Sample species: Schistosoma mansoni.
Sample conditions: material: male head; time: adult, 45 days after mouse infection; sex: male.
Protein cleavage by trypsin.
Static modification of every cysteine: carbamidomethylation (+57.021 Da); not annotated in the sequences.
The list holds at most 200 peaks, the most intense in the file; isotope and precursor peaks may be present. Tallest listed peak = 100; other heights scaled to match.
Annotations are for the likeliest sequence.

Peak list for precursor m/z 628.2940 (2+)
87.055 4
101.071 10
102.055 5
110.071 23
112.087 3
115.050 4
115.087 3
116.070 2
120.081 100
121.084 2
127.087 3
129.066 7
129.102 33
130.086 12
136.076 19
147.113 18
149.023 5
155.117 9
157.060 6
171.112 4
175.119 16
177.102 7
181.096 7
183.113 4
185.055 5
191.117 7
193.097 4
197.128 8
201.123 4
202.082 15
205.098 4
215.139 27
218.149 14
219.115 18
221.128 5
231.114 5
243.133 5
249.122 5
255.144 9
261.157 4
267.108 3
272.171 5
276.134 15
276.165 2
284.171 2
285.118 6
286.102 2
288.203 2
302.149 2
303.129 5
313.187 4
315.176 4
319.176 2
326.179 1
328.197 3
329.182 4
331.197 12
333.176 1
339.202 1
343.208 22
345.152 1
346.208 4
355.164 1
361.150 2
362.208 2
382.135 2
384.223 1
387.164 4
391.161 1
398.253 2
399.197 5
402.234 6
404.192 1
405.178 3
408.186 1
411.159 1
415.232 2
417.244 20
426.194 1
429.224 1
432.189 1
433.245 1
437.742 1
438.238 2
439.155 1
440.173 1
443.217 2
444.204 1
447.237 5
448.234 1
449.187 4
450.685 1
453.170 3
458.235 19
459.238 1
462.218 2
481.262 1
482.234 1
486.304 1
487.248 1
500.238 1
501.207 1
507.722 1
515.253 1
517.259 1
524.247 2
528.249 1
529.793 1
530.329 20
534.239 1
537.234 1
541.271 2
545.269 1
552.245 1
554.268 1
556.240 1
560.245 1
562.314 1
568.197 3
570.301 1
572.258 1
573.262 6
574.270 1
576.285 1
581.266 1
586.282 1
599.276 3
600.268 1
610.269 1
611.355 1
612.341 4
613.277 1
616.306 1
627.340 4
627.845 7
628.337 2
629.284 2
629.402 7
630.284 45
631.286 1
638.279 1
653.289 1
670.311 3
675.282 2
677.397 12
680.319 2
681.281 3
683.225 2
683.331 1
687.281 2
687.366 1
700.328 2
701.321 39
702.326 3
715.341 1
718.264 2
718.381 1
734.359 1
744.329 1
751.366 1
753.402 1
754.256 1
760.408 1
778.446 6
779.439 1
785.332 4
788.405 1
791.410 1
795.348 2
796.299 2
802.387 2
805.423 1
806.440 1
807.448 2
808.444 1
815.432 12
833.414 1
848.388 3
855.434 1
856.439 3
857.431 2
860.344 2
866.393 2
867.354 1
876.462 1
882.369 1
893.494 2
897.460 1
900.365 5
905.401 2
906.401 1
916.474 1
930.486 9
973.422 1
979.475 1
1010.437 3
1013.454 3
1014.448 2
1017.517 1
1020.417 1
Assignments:
- y1 +K, 147.113
- y2 +A, 218.149
- y3 +D, 333.176
- y4 +E, 462.218
- y5 +H, 599.276
- y6 +A, 670.311
- y7 +D, 785.332
- y8 +D, 900.365
- y8(2+), 450.685
- y9 +L, 1013.454
- b2 +EI, 243.133
- y1-H2O, 129.102
- y1-NH3, 130.086
- y2-NH3, 201.123
- y4-H2O, 444.204
- y5-H2O, 581.266
- y6-NH3, 653.289
- b8-H2O, 905.401
- b9-H2O, 1020.417
- a1, 102.055
- a2, 215.139
- imm. H, 110.071
- b8-H2O iso1, 906.401
Suggested sequence: EILDDAHEDAK
Assignment confidence: near certain
Next best: none found
Chemical formula: C52H82N14O22
Share of listed intensity explained: 18%
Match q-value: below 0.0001
Source protein: Protein-serine/threonine kinase (A0A3Q0KH84)
Position in protein: 194-204
Protein's organism: Schistosoma mansoni
Measured neutral mass: 1254.573 Da
Order not shown by the fragments: E1-I2